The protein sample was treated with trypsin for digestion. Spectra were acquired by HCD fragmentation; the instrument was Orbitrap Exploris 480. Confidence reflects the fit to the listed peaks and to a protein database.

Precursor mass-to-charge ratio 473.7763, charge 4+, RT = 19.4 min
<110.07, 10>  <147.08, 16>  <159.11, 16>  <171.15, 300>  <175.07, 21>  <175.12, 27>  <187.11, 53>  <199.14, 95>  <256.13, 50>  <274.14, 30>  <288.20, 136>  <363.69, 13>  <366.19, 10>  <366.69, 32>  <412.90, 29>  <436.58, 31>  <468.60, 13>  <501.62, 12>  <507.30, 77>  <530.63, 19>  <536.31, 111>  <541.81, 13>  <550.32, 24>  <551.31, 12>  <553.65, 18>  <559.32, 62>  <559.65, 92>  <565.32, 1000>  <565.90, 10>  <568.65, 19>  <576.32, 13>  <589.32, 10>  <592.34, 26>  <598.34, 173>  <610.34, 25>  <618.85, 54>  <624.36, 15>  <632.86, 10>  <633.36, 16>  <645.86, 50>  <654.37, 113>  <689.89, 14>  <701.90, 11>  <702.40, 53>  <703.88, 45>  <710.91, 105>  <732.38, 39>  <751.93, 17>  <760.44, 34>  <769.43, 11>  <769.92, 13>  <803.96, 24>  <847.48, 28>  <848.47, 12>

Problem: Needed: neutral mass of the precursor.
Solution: It is 1891.076 Da, since (m/z − 1.00728) × 4 gives that value.

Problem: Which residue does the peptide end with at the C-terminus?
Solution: Arginine, written R.

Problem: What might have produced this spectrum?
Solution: VVSSVLAHAGLRREELR
ID confidence: confident, 99%
Other contenders: nothing close

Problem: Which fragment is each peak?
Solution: 110.07 is Imm-H | 147.08 is int. SS-CO | 159.11 is int. VS-CO | 171.15 is a2+ | 175.07 is int. SS | 175.12 is y1+ | 187.11 is int. VS | 199.14 is b2+ | 256.13 is int. VSS-H2O | 274.14 is int. VSS | 288.20 is y2+ | 412.90 is y10+++ | 436.58 is y11+++ | 507.30 is y13+++ | 536.31 is y14+++ | 541.81 is y9-NH3++ | 550.32 is y9++ | 565.32 is y15+++ | 598.34 is y16+++ | 610.34 is y10-NH3++ | 618.85 is y10++ | 645.86 is y11-NH3++ | 654.37 is y11++ | 701.90 is y12-H2O++ | 710.91 is y12++ | 751.93 is y13-NH3++ | 760.44 is y13++ | 803.96 is y14++ | 847.48 is y15++

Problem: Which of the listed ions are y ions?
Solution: y1, y2, y9, y10, y11, y12, y13, y14, y15 and y16.

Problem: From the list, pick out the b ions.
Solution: b2.